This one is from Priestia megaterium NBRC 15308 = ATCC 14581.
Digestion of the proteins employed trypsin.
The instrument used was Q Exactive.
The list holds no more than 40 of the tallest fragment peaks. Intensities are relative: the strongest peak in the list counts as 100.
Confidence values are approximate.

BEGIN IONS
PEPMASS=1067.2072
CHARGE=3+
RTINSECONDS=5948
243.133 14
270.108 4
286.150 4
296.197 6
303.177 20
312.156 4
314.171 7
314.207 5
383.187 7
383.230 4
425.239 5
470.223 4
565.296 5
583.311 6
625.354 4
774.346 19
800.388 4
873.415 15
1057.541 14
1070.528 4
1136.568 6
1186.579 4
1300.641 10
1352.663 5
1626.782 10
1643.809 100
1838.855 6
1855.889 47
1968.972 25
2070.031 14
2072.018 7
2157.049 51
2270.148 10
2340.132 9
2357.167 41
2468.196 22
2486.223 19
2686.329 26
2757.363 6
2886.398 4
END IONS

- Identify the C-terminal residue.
  R = arginine.

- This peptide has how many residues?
  Residues: 30.

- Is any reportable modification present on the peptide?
  No, nothing to report.

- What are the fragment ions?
  303.177: y2 +QR
774.346: y7
873.415: y8 +V
1057.541: y10 +AI
1186.579: y11 +E
1643.809: y15
1855.889: y17 +PD
1968.972: y18 +L
2070.031: y19 +T
2157.049: y20 +S
2270.148: y21 +L
2357.167: y22 +S
2486.223: y23 +E
2686.329: y25 +SI
2757.363: y26 +A
2886.398: y27 +E
314.207: b3 +SII
286.150: y2-NH3
1626.782: y15-NH3
1838.855: y17-NH3
2340.132: y22-NH3
2468.196: y23-H2O
296.197: b3-H2O
425.239: b4-H2O
583.311: b6-H2O
243.133: internal-IE
314.171: internal-IEA

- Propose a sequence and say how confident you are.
  SIIEASIESLSTLPDTAREEAIVGNGNEQR
Certainty: almost certain

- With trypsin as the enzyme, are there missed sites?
  Missed sites: 1, after R18.

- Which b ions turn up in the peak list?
  b3.

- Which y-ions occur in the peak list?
  y2, y7, y8, y10, y11, y15, y17, y18, y19, y20, y21, y22, y23, y25, y26 and y27.